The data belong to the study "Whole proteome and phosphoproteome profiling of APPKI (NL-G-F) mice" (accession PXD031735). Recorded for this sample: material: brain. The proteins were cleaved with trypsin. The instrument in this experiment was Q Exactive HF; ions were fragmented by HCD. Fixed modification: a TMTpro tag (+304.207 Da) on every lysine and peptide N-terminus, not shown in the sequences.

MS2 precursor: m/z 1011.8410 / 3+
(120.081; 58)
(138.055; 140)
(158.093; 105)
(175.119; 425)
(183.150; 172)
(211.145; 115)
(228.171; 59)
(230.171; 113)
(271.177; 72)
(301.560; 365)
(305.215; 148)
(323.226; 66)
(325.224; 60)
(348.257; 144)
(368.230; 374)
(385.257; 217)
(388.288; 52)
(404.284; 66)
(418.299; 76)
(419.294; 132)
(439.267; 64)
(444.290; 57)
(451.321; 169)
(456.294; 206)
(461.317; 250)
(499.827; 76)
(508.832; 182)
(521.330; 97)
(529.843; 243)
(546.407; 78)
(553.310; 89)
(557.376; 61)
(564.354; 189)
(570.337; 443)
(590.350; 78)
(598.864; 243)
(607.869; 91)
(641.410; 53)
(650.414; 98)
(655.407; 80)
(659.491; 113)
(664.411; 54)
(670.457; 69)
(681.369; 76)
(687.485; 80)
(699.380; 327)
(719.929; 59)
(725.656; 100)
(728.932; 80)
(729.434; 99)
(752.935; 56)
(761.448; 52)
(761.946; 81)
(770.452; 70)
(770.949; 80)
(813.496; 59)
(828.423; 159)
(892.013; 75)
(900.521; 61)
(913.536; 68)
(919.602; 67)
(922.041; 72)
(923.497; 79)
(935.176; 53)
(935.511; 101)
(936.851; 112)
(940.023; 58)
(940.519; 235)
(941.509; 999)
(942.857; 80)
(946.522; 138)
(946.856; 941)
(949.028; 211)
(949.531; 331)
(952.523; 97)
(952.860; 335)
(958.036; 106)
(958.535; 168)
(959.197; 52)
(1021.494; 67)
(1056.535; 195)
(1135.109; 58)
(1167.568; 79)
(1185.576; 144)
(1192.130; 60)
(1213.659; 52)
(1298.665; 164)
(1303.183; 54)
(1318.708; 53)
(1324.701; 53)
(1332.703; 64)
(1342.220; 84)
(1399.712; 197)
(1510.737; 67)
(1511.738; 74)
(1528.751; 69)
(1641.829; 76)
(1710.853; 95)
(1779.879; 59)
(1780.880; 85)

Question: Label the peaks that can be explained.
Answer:
175.12 → y1 +R
385.26 → y3 +PL
456.29 → y4 +A
570.34 → y5 +N
699.38 → y6 +E
828.42 → y7 +E
941.51 → y8 +I
1056.54 → y9 +D
1185.58 → y10 +E
1298.67 → y11 +L
461.32 → b1 +R
687.49 → b3 +LI
529.84 → b6^2 +SQR
158.09 → y1-17
271.18 → y2-17
368.23 → y3-17
439.27 → y4-17
553.31 → y5-17
681.37 → y6-18
923.50 → y8-18
1167.57 → y10-18
1510.74 → y13-98
1710.85 → y15-98
557.38 → b2-17
670.46 → b3-17
521.33 → b6-17^2
564.35 → b7-98^2
607.87 → b8-98^2
664.41 → b9-98^2
728.93 → b10-98^2
546.41 → a2
659.49 → a3
183.15 → PL-28 internal
211.15 → PL internal
305.22 → intact tag
729.43 → b10-98^2+i
1511.74 → y13-98+i

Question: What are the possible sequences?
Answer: RLISQRS(ph)SLET(ph)LEDIEENAPLR
P(correct): 0.90
Competing matches: RLISQRS(ph)S(ph)LETLEDIEENAPLR, 0.05
Positional isomers that this scan does not fully resolve.

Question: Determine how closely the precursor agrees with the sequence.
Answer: From the calculated m/z, 1011.8375, an error of +3.5 ppm follows.

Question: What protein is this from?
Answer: CDK5 and ABL1 enzyme substrate 1 (Cables1, Q9ESJ1), residues 245 to 266.

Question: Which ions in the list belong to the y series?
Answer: y1, y3, y4, y5, y6, y7, y8, y9, y10 and y11.